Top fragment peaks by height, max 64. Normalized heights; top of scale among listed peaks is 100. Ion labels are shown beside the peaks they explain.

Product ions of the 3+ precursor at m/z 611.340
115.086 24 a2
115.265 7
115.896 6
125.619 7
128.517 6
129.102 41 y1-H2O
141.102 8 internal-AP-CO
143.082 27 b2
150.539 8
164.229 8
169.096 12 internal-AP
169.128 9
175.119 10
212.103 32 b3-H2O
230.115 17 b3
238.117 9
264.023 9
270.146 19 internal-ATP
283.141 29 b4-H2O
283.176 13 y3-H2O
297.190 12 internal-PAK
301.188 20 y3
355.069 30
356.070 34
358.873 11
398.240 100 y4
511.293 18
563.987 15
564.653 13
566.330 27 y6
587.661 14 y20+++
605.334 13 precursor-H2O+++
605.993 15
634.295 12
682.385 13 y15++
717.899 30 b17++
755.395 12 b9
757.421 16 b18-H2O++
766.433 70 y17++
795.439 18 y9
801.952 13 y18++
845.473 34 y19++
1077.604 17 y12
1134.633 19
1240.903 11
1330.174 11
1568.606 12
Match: AASAPAKGTPGKGATPAPPGK [probable, 90%]
Modified residues: none
Chemical formula: C80H134N24O25
Calculated mass: 1830.9952 Da
Cleavages seen: 10 of 20
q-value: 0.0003
Organism: Homo sapiens
Measured neutral mass: 1830.998 Da

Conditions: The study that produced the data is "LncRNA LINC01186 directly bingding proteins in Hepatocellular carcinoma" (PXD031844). The analysed material came from Homo sapiens. Peptides were produced with trypsin as the protease. Measured on Orbitrap Fusion (HCD).